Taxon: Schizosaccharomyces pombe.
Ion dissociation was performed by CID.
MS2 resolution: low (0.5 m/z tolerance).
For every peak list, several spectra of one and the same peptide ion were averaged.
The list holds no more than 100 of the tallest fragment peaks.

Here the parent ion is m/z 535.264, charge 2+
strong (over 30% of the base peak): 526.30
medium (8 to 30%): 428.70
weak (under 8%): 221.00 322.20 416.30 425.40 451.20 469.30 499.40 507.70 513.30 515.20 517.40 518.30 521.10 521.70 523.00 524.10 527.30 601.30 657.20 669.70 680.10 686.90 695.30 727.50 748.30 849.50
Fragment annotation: y5 = 601.30; y6 +F = 748.30; y7 +T = 849.50; b3 +GYT = 322.20; y7-18(2+) = 416.30; precursor-18(2+) = 526.30
What it could be: {"GYTFPEIDK": "98%"}
Mods: none; Calculated mass: 1068.5128 Da; Cleavages seen: 3 of 8; Taxon: Schizosaccharomyces pombe; Order not shown by the fragments: G1-Y2, P5-K9